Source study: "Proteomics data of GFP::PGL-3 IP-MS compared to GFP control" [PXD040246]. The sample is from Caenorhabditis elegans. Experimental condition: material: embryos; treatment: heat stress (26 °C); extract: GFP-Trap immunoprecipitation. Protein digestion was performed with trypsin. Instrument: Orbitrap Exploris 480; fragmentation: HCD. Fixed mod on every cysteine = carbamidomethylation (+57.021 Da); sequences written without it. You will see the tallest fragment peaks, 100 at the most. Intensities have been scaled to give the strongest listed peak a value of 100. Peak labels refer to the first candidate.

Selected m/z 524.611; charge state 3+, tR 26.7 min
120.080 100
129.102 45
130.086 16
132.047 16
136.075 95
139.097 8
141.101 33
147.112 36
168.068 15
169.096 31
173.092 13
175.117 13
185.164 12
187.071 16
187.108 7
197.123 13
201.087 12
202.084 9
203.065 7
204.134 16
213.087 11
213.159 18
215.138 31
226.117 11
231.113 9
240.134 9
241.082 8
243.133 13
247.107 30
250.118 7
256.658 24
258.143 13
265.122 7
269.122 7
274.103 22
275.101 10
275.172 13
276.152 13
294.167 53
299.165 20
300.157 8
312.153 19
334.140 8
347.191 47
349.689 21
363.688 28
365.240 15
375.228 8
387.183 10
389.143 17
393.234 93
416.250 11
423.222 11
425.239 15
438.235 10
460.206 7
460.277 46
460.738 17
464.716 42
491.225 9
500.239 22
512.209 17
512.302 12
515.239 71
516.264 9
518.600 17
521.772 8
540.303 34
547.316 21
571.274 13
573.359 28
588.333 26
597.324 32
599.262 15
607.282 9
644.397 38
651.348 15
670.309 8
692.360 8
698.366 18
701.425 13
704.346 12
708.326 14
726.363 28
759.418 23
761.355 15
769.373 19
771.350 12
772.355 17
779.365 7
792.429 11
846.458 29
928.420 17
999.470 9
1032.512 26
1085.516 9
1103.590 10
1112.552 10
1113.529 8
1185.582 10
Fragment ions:
147.112 y1 +K
276.152 y2 +E
347.191 y3 +A
460.277 y4 +I
573.359 y5 +L
644.397 y6 +A
759.418 y7 +D
846.458 y8 +S
1032.512 y10 +GE
294.167 b2 +RH
393.234 b3 +V
197.123 b3 2+
540.303 b4 +F
597.324 b5 +G
299.165 b5 2+
726.363 b6 +E
363.688 b6 2+
928.420 b8 +SD
464.716 b8 2+
999.470 b9 +A
500.239 b9 2+
1112.552 b10 +L
129.102 y1-H2O
130.086 y1-NH3
258.143 y2-H2O
375.228 b3-H2O
491.225 b9-H2O 2+
704.346 b13-H2O 2+
365.240 a3
518.600 p-H2O 3+
173.092 internal AE-CO
187.071 internal GE
201.087 internal AE
203.065 internal SD
274.103 internal GES
300.157 internal DAL
334.140 internal FGE
120.080 immonium F
Match: RHVFGESDALIAEK, 99%
Modifications: none
Molecular formula: C69H110N20O22
Share of listed intensity explained: 50%
Bond coverage: 12 of 13
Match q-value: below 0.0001
Residues whose order the peaks leave open: R1-H2